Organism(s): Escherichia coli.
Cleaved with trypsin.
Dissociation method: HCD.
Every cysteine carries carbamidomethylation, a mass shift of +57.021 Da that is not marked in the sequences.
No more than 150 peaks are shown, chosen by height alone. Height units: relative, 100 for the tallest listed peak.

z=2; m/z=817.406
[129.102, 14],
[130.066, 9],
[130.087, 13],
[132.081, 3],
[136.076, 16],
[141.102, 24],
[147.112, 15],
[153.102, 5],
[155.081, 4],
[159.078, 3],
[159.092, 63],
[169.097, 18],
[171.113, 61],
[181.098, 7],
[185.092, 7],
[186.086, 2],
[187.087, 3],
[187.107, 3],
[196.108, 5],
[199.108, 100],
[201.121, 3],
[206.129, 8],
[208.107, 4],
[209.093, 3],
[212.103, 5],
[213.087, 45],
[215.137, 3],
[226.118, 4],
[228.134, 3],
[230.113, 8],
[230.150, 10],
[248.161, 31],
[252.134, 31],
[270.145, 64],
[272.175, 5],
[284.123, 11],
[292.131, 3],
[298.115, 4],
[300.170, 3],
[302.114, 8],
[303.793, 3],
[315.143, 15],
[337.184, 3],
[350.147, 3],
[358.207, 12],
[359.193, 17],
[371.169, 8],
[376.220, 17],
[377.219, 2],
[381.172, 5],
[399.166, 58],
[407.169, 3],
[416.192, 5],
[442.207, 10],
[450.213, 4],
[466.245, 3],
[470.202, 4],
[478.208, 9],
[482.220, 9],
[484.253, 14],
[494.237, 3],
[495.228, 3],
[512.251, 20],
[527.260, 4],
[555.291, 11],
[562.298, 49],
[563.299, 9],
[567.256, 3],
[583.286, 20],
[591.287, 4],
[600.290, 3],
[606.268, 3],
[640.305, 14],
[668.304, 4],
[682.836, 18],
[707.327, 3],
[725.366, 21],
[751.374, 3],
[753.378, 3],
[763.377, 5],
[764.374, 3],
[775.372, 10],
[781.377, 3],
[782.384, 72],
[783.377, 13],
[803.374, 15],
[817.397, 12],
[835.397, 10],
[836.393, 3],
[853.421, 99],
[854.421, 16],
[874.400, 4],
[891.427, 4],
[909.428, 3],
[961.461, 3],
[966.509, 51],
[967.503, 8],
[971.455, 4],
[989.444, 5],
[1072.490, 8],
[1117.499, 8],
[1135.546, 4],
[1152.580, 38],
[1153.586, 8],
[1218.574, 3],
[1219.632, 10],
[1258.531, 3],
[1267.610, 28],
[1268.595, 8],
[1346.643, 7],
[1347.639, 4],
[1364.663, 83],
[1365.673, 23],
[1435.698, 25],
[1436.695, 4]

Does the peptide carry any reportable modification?
Negative.

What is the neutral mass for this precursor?
Multiplying (m/z − 1.00728) by 2 gives a neutral mass of 1632.797 Da.

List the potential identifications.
{"TPAPDWLAGYWQTK": 0.99}

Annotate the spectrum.
y1-18 at 129.10; y1-17 at 130.09; immonium Y at 136.08; internal PA-28 at 141.10; y1 at 147.11; immonium W at 159.09; internal PA at 169.10; a2 at 171.11; b2-18 at 181.10; internal PD-28 at 185.09; b2 at 199.11; internal QT-18 at 212.10; internal PD at 213.09; internal QT at 230.11; y2-18 at 230.15; y2 at 248.16; b3-18 at 252.13; b3 at 270.15; internal WL-28 at 272.18; internal APD at 284.12; internal AGY at 292.13; internal WL at 300.17; internal DW at 302.11; internal WQ at 315.14; internal YW at 350.15; y3-18 at 358.21; y3-17 at 359.19; y3 at 376.22; internal PDW at 399.17; internal GYW at 407.17; internal WQT at 416.19; internal APDW at 470.20; internal YWQ at 478.21; b5 at 482.22; internal PDWL at 512.25; y4 at 562.30; y4+i at 563.30; internal PAPDW at 567.26; internal PDWLA at 583.29; a6 at 640.31; b6 at 668.30; y11^2 at 682.84; y5 at 725.37; b7-18 at 763.38; b7-18+i at 764.37; y6 at 782.38; y7 at 853.42; y7+i at 854.42; b9-18 at 891.43; y8 at 966.51; y9-17 at 1135.55; y9 at 1152.58; y9+i at 1153.59; y10 at 1267.61; y11-18 at 1346.64; y11-18+i at 1347.64; y11 at 1364.66; y11+i at 1365.67; y12 at 1435.70; y12+i at 1436.70

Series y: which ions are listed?
y1, y2, y3, y4, y5, y6, y7, y8, y9, y10, y11 and y12.

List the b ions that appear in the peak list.
b2, b3, b5 and b6.